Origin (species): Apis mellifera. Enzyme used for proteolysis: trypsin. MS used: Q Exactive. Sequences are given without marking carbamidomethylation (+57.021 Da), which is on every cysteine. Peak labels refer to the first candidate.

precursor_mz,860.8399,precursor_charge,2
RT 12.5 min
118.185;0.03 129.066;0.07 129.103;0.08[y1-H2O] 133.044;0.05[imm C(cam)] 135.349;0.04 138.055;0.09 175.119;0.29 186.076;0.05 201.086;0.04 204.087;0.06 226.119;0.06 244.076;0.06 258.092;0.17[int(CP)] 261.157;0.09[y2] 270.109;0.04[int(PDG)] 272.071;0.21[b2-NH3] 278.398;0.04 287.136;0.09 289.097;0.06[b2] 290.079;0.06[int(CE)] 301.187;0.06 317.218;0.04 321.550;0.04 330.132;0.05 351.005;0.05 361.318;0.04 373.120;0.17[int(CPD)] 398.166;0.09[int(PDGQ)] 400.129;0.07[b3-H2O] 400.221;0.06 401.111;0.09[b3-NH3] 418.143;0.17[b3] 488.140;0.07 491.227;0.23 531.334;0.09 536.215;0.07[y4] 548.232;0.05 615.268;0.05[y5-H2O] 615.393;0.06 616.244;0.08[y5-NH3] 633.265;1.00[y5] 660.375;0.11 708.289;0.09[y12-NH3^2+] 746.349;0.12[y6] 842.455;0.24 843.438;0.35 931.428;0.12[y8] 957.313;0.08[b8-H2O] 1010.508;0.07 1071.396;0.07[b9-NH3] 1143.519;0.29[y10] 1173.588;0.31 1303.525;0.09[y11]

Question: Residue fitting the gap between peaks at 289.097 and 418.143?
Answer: The two peaks differ by 129.046; this matches glutamate (E), residue mass 129.043.

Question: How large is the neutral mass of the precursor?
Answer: In daltons, 1719.665, from (m/z − 1.00728) × 2.

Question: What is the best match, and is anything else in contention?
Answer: QCECPDGQLPCDNK
Assignment confidence: high

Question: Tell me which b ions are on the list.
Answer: b2 and b3.